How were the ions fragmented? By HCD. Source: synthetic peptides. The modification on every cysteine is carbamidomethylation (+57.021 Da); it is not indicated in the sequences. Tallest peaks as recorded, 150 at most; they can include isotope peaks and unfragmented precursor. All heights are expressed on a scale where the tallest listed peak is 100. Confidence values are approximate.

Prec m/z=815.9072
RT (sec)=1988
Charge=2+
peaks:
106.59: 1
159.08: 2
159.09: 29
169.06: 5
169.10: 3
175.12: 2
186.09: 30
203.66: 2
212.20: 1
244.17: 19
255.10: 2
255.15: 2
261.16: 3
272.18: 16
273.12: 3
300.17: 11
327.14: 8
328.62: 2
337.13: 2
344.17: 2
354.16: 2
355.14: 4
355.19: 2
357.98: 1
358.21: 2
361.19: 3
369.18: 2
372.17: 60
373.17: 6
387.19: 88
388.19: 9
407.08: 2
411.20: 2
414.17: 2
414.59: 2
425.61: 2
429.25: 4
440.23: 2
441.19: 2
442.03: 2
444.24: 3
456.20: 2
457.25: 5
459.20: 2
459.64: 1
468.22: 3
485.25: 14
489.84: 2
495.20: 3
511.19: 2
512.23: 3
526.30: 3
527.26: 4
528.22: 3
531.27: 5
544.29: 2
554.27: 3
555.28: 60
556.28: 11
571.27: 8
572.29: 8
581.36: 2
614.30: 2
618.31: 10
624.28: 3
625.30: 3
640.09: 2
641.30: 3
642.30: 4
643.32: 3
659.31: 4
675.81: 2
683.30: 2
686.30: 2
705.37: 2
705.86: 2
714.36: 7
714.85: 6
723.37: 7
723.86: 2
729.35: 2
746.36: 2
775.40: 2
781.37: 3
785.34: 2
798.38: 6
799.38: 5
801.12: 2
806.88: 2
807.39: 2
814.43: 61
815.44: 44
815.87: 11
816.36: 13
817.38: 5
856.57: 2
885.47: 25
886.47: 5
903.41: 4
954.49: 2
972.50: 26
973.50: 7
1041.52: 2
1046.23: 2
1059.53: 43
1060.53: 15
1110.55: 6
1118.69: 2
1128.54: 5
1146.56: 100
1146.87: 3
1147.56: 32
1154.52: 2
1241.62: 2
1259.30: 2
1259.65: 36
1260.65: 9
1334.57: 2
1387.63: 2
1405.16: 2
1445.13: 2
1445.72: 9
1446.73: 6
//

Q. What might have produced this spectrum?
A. {"GQWLSSSAPVSSAEPK": "99%"}

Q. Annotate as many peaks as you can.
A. 244.17 y2, 444.24 y4, 531.27 y5, 618.31 y6, 885.47 y9, 972.50 y10, 1059.53 y11, 1146.56 y12, 1259.65 y13, 1445.72 y14, 723.37 y14 2+, 186.09 b2, 372.17 b3, 485.25 b4, 572.29 b5, 659.31 b6, 746.36 b7, 1387.63 b14, 355.19 y3-H2O, 954.49 y10-H2O, 1041.52 y11-H2O, 1128.54 y12-H2O, 1241.62 y13-H2O, 714.36 y14-H2O 2+, 169.06 b2-NH3, 354.16 b3-H2O, 355.14 b3-NH3, 468.22 b4-NH3, 554.27 b5-H2O, 641.30 b6-H2O, 799.38 b8-H2O, 344.17 a3, 457.25 a4, 544.29 a5, 807.39 precursor-NH3 2+, 159.08 int. SA, 169.10 int. AP, 272.18 int. WL-CO, 300.17 int. WL, 571.27 int. PVSSAE, 159.09 immonium W, 373.17 b3 isotope, 714.85 y14-H2O 2+ isotope, 723.86 y14 2+ isotope, 886.47 y9 isotope, 973.50 y10 isotope, 1060.53 y11 isotope, 1147.56 y12 isotope, 1260.65 y13 isotope, 1446.73 y14 isotope

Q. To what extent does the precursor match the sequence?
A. The m/z should be 815.9072 in theory, so the error is 0.0 ppm.

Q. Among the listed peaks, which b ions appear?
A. b2, b3, b4, b5, b6, b7 and b14.

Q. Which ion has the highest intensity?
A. The peak at m/z 1146.56 comes from y12, that is, the last 12 residues (SSSAPVSSAEPK), charge 1+.

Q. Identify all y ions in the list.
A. y2, y4, y5, y6, y9, y10, y11, y12, y13 and y14.